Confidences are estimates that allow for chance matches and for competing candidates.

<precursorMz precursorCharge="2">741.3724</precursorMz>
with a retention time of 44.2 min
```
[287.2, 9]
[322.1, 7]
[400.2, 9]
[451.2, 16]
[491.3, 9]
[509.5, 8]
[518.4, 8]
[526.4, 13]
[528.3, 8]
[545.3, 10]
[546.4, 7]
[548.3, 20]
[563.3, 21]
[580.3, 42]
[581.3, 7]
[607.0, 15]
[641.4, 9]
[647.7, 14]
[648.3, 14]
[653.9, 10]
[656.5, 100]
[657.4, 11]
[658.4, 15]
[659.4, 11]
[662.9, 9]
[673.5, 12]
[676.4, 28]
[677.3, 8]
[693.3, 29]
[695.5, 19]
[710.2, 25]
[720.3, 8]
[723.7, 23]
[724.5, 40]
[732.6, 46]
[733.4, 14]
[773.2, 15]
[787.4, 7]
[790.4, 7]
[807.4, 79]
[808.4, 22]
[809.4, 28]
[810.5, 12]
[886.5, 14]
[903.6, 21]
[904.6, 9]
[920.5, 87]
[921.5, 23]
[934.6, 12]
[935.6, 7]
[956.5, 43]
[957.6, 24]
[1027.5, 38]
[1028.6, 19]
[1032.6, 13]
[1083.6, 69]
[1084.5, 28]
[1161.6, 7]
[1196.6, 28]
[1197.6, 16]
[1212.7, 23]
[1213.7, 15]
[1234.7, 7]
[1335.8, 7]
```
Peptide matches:
- AVVGQAFNFGNETK 99%
Formula: C66H100N18O21
Monoisotopic mass: 1480.7310 Da
Precursor mass error: -0.5 ppm
Intensity explained: 36%
Bond coverage: 10 of 13
Precursor neutral mass: 1480.730 Da
Order taken from the database: A1-V2, G4-Q5, N11-E12
Interpreted peaks:
491.3  y4
526.4  b6
548.3  y5
607.0  y11^2
656.5  y12^2
673.5  b7
695.5  y6
732.6  p-18^2
787.4  b8
809.4  y7
810.5  y7 13C
934.6  b9
935.6  b9 13C
956.5  y8
957.6  y8 13C
1027.5  y9
1028.6  y9 13C
1212.7  y11
1213.7  y11 13C
1234.7  b12
1335.8  b13

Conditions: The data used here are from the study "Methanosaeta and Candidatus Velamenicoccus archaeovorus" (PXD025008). The sample: run type: fraction series; organism: Methanosaeta and Candidatus Velamenicoccus archaeovorus (enrichment culture); material: cells; medium: methanogenic medium with limonene as carbon source; extract: 10 000 S pellet (10kS cells); fraction: gel slice 02. Protease used: trypsin. Acquisition: CID on LTQ Orbitrap Velos. Expect fragment mass errors of up to 0.5 m/z.